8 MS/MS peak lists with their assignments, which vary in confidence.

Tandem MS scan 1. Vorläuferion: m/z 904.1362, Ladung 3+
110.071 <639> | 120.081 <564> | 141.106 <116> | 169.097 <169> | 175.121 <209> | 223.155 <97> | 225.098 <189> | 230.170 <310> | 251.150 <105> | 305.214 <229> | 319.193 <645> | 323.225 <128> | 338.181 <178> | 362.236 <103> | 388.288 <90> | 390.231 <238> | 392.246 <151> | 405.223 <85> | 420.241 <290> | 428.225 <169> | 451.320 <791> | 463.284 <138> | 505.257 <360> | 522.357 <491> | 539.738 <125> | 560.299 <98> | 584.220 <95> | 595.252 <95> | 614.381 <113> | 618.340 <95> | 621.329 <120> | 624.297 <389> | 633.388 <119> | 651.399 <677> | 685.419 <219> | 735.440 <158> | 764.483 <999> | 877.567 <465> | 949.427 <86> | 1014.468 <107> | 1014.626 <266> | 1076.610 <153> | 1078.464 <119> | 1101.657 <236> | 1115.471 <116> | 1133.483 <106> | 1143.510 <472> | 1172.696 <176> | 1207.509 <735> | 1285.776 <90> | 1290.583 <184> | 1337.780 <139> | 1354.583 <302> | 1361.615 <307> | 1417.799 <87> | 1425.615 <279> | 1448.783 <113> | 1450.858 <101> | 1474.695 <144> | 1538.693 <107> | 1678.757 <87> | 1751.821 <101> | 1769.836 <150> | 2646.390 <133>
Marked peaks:
y1: 451.32
y2: 522.36
y3: 651.40
y4: 764.48
y5: 877.57
y6: 1014.63
y7: 1101.66
y8: 1172.70
y9: 1285.78
b1: 420.24
b3: 624.30
b6: 949.43
b7: 1078.46
b8: 1207.51
b9: 1354.58
b10: 1425.62
b11: 1538.69
y3-H2O: 633.39
b3-CH4SO: 560.30
b7-CH4SO: 1014.47
b8-CH4SO: 1143.51
b9-CH4SO: 1290.58
b10-CH4SO: 1361.62
b11-CH4SO: 1474.70
b13-H2O: 1678.76
b14-CH4SO: 1769.84
a1: 392.25
internal HL-CO: 223.16
internal SH: 225.10
internal HL: 251.15
internal SHL: 338.18
imm(H): 110.07
imm(F): 120.08
cleaved tag: 305.21
Sequence: (tmtpro)-DGM(ox)LD(-h2o)DEEFALASHLIEAK(tmtpro)
Assignment confidence: toss-up
Other contenders: (tmtpro)-DGM(ox)LDD(-h2o)EEFALASHLIEAK(tmtpro) - toss-up

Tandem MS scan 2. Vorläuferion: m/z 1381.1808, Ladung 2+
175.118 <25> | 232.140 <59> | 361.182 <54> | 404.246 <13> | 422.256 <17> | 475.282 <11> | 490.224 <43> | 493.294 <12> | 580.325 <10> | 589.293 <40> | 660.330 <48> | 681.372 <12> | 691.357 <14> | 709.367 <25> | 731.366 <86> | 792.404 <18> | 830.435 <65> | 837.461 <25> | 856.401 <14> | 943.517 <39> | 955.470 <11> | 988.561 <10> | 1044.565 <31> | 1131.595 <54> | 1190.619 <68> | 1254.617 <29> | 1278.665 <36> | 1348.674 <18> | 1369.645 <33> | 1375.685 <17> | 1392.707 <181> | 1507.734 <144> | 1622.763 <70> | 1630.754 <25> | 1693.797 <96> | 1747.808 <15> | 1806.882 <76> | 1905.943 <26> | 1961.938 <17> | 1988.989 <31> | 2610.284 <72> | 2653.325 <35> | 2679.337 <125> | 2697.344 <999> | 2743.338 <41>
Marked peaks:
y1: 175.12
y2: 232.14
y3: 361.18
y4: 490.22
y5: 589.29
y6: 660.33
y7: 731.37
y8: 830.44
y9: 943.52
y10: 1044.57
y11: 1131.60
y12: 1278.67
y13: 1392.71
y14: 1507.73
y15: 1622.76
y16: 1693.80
y17: 1806.88
y18: 1905.94
b5: 856.40
b6: 955.47
b9: 1254.62
b10: 1369.65
b12: 1630.75
y13-NH3: 1375.69
Sequence: (tmtpro)-TASEM(diox)VLADDNFSTIVAAVEEGR
Assignment confidence: likely

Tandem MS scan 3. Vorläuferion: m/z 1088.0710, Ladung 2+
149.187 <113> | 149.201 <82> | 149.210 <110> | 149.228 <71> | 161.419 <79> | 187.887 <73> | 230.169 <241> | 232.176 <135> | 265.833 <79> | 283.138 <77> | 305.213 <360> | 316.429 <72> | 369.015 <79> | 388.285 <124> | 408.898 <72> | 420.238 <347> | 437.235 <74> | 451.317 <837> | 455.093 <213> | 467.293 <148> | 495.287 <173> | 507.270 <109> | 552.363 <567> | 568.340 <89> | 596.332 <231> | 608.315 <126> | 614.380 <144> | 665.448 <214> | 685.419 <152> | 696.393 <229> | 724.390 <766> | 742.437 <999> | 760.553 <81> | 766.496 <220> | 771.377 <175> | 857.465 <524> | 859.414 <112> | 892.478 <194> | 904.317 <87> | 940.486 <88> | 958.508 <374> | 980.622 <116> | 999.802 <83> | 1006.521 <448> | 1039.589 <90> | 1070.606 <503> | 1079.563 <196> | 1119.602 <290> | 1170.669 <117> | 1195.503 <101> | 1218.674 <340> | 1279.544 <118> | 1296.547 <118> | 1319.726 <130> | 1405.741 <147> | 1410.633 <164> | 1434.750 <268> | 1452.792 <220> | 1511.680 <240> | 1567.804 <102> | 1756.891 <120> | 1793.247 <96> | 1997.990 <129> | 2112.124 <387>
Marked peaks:
y1: 451.32
y2: 552.36
y3: 665.45
y4: 766.50
y6: 980.62
y11: 1567.80
b1: 420.24
b2: 507.27
b3: 608.32
b4: 771.38
b8: 1195.50
b9: 1296.55
cleaved tag: 305.21
Sequence: (tmtpro)-DSTYSM(diox)SSTLTLTK(tmtpro)
Assignment confidence: very likely

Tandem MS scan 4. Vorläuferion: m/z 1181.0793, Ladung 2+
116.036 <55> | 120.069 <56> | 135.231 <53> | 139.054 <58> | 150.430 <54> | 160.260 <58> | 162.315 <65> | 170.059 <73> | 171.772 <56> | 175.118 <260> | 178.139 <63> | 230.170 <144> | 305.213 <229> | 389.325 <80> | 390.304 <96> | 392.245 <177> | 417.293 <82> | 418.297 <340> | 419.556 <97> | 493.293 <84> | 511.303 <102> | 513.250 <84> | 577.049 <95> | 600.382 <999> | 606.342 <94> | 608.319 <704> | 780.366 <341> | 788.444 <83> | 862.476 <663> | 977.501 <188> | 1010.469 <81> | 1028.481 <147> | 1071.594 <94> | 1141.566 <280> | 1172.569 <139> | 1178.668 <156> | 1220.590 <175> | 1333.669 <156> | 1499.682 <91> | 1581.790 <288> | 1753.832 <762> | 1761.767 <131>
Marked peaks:
y1: 175.12
y5: 600.38
y7: 862.48
y8: 977.50
y11: 1220.59
y12: 1333.67
y14: 1581.79
y16: 1753.83
b1: 392.25
b2: 493.29
b3: 608.32
b5: 780.37
b7: 1028.48
b8: 1141.57
b12: 1499.68
b14: 1761.77
b7-H2O: 1010.47
precursor-NH3++: 1172.57
cleaved tag: 305.21
Sequence: (tmtpro)-STN(deam)GDTFLGGEDFDQALLR
Assignment confidence: near certain

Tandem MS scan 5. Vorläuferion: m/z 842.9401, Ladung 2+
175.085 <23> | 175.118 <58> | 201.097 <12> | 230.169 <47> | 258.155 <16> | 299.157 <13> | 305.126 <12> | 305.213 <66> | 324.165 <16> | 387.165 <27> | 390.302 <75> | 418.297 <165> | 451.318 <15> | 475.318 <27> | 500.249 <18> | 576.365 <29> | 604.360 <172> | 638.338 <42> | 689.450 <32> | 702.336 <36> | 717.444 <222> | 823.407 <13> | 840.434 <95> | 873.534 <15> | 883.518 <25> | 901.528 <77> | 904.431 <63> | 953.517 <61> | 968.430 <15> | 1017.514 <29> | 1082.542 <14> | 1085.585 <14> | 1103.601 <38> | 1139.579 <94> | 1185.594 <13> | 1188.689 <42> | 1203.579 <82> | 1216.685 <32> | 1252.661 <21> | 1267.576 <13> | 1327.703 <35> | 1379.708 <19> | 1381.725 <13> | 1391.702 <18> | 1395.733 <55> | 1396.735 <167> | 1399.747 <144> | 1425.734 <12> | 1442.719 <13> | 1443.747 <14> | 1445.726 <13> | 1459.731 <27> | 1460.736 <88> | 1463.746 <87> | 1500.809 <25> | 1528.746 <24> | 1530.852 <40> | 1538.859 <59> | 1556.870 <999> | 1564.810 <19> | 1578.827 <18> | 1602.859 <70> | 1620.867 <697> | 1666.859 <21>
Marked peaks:
y1: 175.12
y7: 968.43
y10: 1267.58
b1: 418.30
b2: 475.32
b3: 604.36
b4: 717.44
b6: 901.53
y2-CH4SO: 258.16
y2-NH3: 305.13
y7-CH4SO: 904.43
y8-CH4SO: 1017.51
y10-CH4SO: 1203.58
b6-H2O: 883.52
a1: 390.30
a3: 576.37
a4: 689.45
a6: 873.53
cleaved tag: 305.21
Sequence: (tmtpro)-LGELPSW(diox)IMM(ox)R
Assignment confidence: toss-up
Other contenders: (tmtpro)-LGELPSW(diox)IM(ox)MR - long shot

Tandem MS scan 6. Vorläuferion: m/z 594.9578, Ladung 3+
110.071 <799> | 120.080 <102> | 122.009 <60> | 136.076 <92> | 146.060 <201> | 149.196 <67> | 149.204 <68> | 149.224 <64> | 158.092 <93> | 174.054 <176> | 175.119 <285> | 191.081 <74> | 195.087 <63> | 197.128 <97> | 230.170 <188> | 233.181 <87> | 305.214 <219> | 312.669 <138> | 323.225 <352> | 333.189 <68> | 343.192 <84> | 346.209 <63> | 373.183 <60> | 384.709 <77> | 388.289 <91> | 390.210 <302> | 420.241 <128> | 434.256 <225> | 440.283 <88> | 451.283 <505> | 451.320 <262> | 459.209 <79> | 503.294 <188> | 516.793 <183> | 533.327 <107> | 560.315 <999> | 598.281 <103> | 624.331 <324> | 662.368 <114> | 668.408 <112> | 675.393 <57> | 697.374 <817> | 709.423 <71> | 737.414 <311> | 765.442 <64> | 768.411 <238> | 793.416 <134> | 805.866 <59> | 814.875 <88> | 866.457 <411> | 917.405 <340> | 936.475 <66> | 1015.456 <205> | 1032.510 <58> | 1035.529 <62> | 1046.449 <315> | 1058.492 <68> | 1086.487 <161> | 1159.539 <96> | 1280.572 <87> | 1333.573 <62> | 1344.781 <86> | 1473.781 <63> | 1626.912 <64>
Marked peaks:
y1: 175.12
y3: 333.19
y4: 390.21
y5: 503.29
y6: 560.32
y7: 697.37
y8: 768.41
y8++: 384.71
y9: 917.41
y9++: 459.21
y10: 1046.45
y11: 1159.54
b1: 434.26
b2: 624.33
b3: 737.41
b4: 866.46
b5: 1015.46
b6: 1086.49
b8: 1280.57
y1-NH3: 158.09
y4-NH3: 373.18
a3: 709.42
a6: 1058.49
internal HG: 195.09
imm(H): 110.07
cleaved tag: 305.21
Sequence: [+304.2071]-EW[+3.9949]IEC[+45.9877]AHGIGGTR
Assignment confidence: toss-up

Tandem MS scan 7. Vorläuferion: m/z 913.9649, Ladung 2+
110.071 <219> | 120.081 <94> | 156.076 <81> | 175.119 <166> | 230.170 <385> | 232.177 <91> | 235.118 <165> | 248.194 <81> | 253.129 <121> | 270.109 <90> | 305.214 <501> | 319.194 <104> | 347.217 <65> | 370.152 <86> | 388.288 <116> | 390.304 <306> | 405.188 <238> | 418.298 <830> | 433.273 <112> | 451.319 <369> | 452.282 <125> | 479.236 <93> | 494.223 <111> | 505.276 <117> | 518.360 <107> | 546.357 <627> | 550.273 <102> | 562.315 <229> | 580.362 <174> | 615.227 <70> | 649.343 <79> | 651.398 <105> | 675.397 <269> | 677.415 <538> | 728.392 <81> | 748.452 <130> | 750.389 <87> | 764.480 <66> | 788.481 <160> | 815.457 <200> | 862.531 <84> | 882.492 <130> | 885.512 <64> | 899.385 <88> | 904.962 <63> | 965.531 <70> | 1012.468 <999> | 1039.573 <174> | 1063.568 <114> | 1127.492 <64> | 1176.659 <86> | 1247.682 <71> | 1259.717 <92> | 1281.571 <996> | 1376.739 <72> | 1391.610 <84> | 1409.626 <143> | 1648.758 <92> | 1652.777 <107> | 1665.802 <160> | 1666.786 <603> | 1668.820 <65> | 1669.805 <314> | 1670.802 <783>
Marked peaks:
y1: 175.12
y4: 479.24
y5: 550.27
y6: 649.34
y7: 750.39
y8: 899.39
y9: 1012.47
y10: 1127.49
y12: 1281.57
y13: 1409.63
b1: 418.30
b2: 546.36
b5: 815.46
y3-NH3: 405.19
y13-H2O: 1391.61
a1: 390.30
a2: 518.36
precursor-H2O++: 904.96
internal PGD: 270.11
cleaved tag: 305.21
Sequence: [+304.2071]-LQPGDLC[+45.9877]TVAGW[+3.9949]GR
Assignment confidence: toss-up

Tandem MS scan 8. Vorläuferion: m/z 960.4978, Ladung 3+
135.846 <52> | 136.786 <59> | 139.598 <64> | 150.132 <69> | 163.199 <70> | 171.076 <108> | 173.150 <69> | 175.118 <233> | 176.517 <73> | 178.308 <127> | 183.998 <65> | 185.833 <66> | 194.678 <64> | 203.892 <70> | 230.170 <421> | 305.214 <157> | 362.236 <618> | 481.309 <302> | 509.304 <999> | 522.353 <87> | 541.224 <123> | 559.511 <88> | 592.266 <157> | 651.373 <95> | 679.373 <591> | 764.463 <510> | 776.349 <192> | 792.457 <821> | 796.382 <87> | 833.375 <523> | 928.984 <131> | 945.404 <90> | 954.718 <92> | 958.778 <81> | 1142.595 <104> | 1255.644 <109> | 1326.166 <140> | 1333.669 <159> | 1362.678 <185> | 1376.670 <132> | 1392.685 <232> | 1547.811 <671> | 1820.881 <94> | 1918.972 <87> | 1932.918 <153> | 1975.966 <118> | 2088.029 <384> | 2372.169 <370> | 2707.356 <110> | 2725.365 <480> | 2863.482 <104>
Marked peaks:
y1: 175.12
y6: 592.27
y8: 776.35
y9: 833.38
y13: 1547.81
y19: 2088.03
b1: 362.24
b2: 509.30
b4: 679.37
b5: 792.46
a2: 481.31
a4: 651.37
a5: 764.46
internal P(ox)G: 171.08
internal P(ox)GPSGE: 541.22
cleaved tag: 305.21
Sequence: (tmtpro)-GFP(ox)GLP(ox)GPSGEPGK(tmtpro)QGPSGSSGER
Assignment confidence: long shot

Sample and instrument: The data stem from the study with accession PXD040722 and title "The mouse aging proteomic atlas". In terms of species, the sample is from Mus musculus. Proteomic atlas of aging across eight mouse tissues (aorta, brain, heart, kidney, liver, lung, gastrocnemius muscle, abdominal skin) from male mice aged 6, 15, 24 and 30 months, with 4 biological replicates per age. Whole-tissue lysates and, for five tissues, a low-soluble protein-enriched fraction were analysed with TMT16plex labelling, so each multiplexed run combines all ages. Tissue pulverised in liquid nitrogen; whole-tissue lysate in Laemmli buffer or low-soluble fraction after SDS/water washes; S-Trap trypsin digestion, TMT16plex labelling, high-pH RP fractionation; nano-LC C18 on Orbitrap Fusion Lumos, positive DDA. Proteins were cut into peptides with trypsin. Which instrument? Orbitrap Fusion Lumos.